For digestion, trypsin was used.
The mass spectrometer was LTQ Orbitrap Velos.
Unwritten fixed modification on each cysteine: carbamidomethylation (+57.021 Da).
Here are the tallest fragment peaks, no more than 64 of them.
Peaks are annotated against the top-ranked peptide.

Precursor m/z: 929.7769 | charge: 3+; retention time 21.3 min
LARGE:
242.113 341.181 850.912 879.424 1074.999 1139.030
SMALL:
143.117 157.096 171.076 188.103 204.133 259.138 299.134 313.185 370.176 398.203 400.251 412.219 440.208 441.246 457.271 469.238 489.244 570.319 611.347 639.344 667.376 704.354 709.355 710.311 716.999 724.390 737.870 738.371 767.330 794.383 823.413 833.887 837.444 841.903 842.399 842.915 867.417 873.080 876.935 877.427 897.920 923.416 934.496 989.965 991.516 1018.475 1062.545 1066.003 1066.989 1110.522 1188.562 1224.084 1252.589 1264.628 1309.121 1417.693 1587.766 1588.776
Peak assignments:
  1074.999 y25++
  1139.030 y27++
  242.113 int P(ox)GA
  341.181 b4
  313.185 a4
  873.080 y31+++
  1110.522 y26++
  469.238 y11++
  1188.562 y28++
  1309.121 y31++
  398.203 y9++
  171.076 int P(ox)G
  143.117 a2
  1252.589 y30++
  1018.475 y24++
  489.244 y12-NH3++
  704.354 y16++
  989.965 y23++
  299.134 int GAP(ox)G
  412.219 b5
  1066.003 y25-H2O++
  157.096 int VG
  833.887 y19++
  611.347 a8
  639.344 b8
  1224.084 y29++
  897.920 y21++
Peptide: GIP(ox)GAVGAP(ox)GP(ox)AGASGDRGEAGAAGPSGPAGPR
Reliability: 40%
Other possibilities: anything else [60%]
Measured neutral mass: 2786.309 Da